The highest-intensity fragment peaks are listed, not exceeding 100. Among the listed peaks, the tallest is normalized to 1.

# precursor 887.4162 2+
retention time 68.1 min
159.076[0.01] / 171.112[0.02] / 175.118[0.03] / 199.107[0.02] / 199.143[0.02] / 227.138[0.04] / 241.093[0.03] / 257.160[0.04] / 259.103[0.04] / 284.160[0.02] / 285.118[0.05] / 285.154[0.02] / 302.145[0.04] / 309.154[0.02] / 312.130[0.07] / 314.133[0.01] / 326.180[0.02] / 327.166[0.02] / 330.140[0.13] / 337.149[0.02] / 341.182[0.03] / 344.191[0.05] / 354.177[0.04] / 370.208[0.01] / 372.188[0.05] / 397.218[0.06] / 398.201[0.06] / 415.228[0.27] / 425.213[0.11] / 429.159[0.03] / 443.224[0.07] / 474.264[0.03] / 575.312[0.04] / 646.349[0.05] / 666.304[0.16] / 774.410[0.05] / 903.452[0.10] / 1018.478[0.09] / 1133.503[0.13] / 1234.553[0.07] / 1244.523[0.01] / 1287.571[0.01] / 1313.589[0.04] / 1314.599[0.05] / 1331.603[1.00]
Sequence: ASGGGIPTDDEQATGLER
Reliability: confident
Close rivals: -
Formula: C71H116N22O31
Calculated mass: 1772.8177 Da
Share of listed intensity explained: 81%
Backbone bonds with an ion: 12 of 17
Measured neutral mass: 1772.818 Da
Termini: one end was not made by the enzyme
Stretches of unproven order: A1-S2, G15-E17
Marked peaks: b2 159.076, int GI 171.112, y1 175.118, int PT 199.107, int SGGG 259.103, int GGGI 285.154, a5 302.145, b5-H2O 312.130, int PTD 314.133, b5 330.140, a6 415.228, b6-H2O 425.213, int PTDD 429.159, b6 443.224, y4 474.264, y5 575.312, y6 646.349, y12^2 666.304, y7 774.410, y8 903.452, y9 1018.478, y10 1133.503, y11 1234.553, y12-H2O 1313.589, y12-H2O 13C 1314.599, y12 1331.603

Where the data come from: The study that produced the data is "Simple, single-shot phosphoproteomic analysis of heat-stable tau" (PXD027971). Organisms in this study: Macaca mulatta and Rattus norvegicus. Recorded for this sample: material: dorsolateral prefrontal cortex; time: 19.5 years of age; age group: aged, low tau phosphorylation; extract: heat-stable fraction, total lysate (unenriched). Protease: trypsin. Instrument used: Q Exactive.